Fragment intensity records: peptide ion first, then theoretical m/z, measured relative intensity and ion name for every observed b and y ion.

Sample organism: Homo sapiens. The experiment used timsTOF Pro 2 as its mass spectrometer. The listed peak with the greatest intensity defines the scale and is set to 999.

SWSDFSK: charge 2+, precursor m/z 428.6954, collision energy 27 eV
m/z=234.145; intensity=785; assignment=y2
m/z=274.119; intensity=259; assignment=b2
m/z=381.213; intensity=482; assignment=y3
m/z=476.178; intensity=375; assignment=b4
m/z=496.240; intensity=401; assignment=y4
m/z=583.272; intensity=999; assignment=y5
m/z=623.246; intensity=250; assignment=b5
m/z=769.352; intensity=214; assignment=y6

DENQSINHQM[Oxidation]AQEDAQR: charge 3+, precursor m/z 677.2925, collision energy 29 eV
m/z=245.077; intensity=330; assignment=b2
m/z=303.178; intensity=321; assignment=y2
m/z=359.120; intensity=742; assignment=b3
m/z=374.215; intensity=211; assignment=y3
m/z=482.711; intensity=578; assignment=y8^2
m/z=487.178; intensity=541; assignment=b4
m/z=489.242; intensity=376; assignment=y4
m/z=533.731; intensity=495; assignment=b9^2
m/z=546.741; intensity=660; assignment=y9^2
m/z=574.210; intensity=101; assignment=b5
m/z=607.249; intensity=440; assignment=b10^2
m/z=615.270; intensity=449; assignment=y10^2
m/z=618.284; intensity=798; assignment=y5
m/z=672.292; intensity=623; assignment=y11^2
m/z=687.294; intensity=458; assignment=b6
m/z=706.797; intensity=101; assignment=b12^2
m/z=728.833; intensity=724; assignment=y12^2
m/z=746.343; intensity=394; assignment=y6
m/z=771.318; intensity=394; assignment=b13^2
m/z=772.350; intensity=999; assignment=y13^2
m/z=817.380; intensity=440; assignment=y7
m/z=836.379; intensity=412; assignment=y14^2
m/z=893.400; intensity=806; assignment=y15^2
m/z=938.396; intensity=211; assignment=b8
m/z=964.415; intensity=183; assignment=y8

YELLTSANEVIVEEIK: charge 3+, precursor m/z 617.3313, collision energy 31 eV
m/z=260.197; intensity=999; assignment=y2
m/z=406.197; intensity=701; assignment=b3
m/z=518.282; intensity=213; assignment=y4
m/z=519.281; intensity=957; assignment=b4
m/z=617.350; intensity=574; assignment=y5
m/z=620.329; intensity=574; assignment=b5
m/z=730.435; intensity=786; assignment=y6
m/z=829.503; intensity=659; assignment=y7
m/z=1021.484; intensity=234; assignment=b9